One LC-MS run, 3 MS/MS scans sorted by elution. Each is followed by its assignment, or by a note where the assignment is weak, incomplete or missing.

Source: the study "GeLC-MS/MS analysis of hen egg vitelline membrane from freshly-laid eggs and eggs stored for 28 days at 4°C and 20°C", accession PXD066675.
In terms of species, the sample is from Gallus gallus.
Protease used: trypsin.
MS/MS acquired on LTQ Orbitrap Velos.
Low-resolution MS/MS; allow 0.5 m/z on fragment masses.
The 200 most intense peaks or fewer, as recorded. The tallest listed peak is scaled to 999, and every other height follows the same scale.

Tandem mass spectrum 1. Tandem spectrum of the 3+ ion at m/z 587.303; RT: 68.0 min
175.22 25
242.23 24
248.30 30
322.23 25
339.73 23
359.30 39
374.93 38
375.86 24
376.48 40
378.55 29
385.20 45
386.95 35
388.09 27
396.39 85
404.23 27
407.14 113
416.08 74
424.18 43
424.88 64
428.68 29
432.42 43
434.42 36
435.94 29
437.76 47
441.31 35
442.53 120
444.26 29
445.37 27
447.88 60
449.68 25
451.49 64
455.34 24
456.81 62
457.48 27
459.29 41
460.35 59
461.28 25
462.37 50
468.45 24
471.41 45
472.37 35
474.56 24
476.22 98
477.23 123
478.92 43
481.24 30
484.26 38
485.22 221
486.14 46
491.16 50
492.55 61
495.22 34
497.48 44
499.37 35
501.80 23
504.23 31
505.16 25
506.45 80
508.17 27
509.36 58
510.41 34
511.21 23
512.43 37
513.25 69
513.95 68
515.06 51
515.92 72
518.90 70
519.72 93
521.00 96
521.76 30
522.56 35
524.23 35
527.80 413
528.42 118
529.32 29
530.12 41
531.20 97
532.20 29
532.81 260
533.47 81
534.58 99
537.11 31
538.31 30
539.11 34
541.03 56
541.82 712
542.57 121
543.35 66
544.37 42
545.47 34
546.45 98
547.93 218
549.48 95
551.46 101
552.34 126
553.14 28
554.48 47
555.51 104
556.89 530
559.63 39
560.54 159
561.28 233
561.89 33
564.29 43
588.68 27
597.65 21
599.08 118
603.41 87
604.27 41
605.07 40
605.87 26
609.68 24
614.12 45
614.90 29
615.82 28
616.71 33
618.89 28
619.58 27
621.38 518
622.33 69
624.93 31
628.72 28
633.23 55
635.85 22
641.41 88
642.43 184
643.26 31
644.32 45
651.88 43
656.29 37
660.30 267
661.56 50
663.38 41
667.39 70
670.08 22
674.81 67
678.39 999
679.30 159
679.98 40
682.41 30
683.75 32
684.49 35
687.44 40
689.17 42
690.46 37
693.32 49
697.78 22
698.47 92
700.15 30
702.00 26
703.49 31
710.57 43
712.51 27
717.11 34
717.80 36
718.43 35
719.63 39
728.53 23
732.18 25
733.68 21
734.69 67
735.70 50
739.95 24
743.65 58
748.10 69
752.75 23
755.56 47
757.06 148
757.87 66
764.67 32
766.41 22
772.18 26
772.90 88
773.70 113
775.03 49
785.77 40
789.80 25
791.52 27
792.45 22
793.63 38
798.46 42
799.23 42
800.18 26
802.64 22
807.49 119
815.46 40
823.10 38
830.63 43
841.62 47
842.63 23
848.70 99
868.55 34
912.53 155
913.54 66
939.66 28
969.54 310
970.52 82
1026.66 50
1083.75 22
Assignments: 477.23 y4; 621.38 y6; 678.39 y7; 791.52 y8; 396.39 y8++; 560.54 y12++; 641.41 b5; 912.53 b8; 969.54 b9; 485.22 b9++; 541.82 b10++; 599.08 b12++; 642.43 b13++; 757.06 b15++; 807.49 b16++; 603.41 y6-H2O; 551.46 y12-H2O++; 532.81 b10-H2O++; 604.27 y6-H2O iso1; 622.33 y6 iso1; 679.30 y7 iso1; 913.54 b8 iso1; 970.52 b9 iso1
What it could be:
- ALH(+57.02)FDSIAGLGGSTQTK (30%)
- (+57.02)-ALHFDSIAGLGGSTQTK (20%)
- ALHFD(+57.02)SIAGLGGSTQTK (20%)
The fragments leave the site open.

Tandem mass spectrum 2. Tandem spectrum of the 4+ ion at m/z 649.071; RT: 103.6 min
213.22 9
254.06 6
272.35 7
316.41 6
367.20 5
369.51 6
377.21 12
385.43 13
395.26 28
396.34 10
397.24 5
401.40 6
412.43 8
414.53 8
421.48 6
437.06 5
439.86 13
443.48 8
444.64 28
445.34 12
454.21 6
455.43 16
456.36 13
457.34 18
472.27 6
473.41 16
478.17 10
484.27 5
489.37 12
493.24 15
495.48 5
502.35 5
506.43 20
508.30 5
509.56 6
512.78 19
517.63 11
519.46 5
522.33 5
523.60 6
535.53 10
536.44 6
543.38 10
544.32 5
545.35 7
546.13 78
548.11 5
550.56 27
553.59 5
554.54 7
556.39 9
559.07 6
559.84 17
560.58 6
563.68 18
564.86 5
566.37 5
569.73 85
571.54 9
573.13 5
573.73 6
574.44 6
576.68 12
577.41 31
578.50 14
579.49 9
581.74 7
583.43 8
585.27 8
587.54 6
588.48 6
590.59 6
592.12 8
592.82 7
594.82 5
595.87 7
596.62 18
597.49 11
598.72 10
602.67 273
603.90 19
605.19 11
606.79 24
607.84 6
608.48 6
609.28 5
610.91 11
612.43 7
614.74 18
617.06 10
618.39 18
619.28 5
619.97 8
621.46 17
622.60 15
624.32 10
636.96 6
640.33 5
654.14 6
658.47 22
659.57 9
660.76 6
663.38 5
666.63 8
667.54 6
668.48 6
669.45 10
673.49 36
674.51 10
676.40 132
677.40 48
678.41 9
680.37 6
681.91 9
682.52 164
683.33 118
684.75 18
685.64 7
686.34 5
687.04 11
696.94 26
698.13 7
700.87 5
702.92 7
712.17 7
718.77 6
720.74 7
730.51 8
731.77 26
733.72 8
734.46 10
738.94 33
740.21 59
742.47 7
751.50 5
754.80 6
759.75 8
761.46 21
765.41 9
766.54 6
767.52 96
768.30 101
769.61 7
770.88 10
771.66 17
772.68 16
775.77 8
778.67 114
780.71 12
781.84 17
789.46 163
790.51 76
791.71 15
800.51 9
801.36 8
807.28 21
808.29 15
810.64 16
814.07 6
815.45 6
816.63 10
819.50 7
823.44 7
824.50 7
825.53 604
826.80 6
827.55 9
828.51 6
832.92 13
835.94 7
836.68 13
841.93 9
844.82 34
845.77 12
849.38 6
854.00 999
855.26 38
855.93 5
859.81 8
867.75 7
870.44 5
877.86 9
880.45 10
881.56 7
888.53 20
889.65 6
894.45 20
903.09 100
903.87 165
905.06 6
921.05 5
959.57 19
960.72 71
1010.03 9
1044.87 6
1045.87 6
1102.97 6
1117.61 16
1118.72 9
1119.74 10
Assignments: none made
What it could be: not identified

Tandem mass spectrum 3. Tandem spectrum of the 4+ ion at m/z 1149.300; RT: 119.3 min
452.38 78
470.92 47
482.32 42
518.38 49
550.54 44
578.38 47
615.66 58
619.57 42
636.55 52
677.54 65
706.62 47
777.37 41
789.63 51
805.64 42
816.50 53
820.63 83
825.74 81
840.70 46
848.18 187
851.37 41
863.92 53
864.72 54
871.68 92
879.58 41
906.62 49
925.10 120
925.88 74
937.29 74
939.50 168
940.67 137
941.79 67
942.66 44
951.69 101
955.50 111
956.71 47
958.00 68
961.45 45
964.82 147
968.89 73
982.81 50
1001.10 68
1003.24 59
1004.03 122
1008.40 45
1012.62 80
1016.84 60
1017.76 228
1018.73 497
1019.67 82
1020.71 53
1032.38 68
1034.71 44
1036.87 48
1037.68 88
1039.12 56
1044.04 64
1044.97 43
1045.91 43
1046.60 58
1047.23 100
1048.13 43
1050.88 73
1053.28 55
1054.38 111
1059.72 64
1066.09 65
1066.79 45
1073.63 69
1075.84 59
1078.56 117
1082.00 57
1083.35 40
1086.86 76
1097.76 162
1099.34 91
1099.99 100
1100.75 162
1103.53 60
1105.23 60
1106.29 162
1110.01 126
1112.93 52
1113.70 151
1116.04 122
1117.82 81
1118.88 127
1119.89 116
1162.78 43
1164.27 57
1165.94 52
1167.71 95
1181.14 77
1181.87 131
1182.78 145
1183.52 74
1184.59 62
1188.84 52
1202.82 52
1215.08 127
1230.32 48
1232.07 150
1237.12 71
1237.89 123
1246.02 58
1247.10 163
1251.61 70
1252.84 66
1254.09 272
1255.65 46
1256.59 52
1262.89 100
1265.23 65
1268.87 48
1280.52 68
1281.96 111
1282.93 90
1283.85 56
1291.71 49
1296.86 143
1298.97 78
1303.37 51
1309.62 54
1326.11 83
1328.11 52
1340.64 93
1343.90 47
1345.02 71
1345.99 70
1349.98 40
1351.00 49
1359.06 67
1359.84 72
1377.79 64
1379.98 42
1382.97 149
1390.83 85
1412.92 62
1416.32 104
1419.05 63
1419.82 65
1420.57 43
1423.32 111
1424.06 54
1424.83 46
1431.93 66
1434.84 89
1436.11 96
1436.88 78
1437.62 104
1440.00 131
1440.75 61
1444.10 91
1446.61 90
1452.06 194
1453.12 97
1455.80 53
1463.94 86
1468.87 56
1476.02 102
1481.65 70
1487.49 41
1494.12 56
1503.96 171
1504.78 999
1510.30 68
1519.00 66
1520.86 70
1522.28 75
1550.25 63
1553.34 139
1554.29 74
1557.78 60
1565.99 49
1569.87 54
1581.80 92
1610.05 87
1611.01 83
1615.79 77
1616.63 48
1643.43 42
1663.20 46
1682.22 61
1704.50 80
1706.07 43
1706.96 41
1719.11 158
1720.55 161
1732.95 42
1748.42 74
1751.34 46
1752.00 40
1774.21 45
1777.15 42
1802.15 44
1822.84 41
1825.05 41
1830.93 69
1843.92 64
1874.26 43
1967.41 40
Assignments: none made
What it could be: no peptide assigned